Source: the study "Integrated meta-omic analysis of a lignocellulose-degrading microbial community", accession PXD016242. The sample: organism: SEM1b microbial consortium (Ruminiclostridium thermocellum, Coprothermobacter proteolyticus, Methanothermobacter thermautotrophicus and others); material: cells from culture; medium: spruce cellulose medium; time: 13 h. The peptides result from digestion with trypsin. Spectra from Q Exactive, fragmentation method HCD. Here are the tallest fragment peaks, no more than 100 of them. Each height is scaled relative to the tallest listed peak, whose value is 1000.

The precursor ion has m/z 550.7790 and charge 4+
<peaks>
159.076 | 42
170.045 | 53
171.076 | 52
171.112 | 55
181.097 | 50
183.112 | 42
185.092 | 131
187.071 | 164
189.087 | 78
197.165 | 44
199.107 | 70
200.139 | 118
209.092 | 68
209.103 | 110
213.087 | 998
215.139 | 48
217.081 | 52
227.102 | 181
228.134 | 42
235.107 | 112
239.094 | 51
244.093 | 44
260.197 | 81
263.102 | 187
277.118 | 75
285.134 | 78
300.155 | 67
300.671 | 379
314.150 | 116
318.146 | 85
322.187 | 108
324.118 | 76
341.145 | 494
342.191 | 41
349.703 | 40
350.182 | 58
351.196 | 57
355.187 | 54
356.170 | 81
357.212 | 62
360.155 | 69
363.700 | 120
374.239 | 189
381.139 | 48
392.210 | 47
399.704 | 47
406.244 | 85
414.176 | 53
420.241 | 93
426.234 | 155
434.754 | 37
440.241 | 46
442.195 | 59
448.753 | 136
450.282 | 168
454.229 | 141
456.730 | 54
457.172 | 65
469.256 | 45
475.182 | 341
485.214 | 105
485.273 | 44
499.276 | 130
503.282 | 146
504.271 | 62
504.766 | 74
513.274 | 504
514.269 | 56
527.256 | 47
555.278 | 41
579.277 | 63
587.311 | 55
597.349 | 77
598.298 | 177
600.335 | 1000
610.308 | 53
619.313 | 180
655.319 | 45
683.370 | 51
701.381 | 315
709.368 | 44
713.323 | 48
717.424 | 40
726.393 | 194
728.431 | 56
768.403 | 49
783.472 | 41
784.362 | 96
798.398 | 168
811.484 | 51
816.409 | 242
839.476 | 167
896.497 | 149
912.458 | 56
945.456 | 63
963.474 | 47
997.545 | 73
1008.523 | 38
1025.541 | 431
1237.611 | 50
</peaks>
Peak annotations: 260.20 y2, 374.24 y3, 503.28 y4, 600.34 y5, 300.67 y5 2+, 701.38 y6, 351.20 y6 2+, 816.41 y7, 963.47 y8, 450.28 b4, 597.35 b5, 726.39 b6, 363.70 b6 2+, 839.48 b7, 420.24 b7 2+, 896.50 b8, 448.75 b8 2+, 1025.54 b9, 513.27 b9 2+, 1237.61 b11, 619.31 b11 2+, 357.21 y3-NH3, 485.27 y4-H2O, 683.37 y6-H2O, 342.19 y6-H2O 2+, 798.40 y7-H2O, 399.70 y7-H2O 2+, 579.28 y10-H2O 2+, 709.37 b6-NH3, 355.19 b6-NH3 2+, 440.24 b8-NH3 2+, 504.27 b9-H2O 2+, 610.31 b11-H2O 2+, 811.48 a7, 997.55 a9, 159.08 int. GE-CO, 171.11 int. IG, 181.10 int. TP-H2O, 185.09 int. PD-CO, 187.07 int. GE, 189.09 int. DT-CO, 199.11 int. TP, 200.14 int. NI-CO, 209.09 int. EP-H2O, 209.10 int. AH, 213.09 int. PD, 217.08 int. DT, 227.10 int. EP, 228.13 int. NI, 235.11 int. DF-CO, 244.09 int. EN, 263.10 int. DF, 277.12 int. FE, 285.13 int. HF, 300.16 int. EIG, 322.19 int. IAH, 341.15 int. PEN, 356.17 int. AHF, 360.16 int. PDF, 414.18 int. HFE, 442.20 int. TPEN, 454.23 int. PENI, 469.26 int. IAHF, 475.18 int. PDFD, 485.21 int. AHFE
Hits: {"KIAHFEIGEPDFDTPENIK": "99%"}
Modified residues: none; Formula: C100H150N24O32; Theoretical neutral mass: 2199.0848 Da; Bond coverage: 13 of 18; From protein: Aminotransferase (COPRO5265_1194, B5Y9Q5); Taxon: Coprothermobacter proteolyticus; Order taken from the database: K1-H4, P10-D11, I18-K19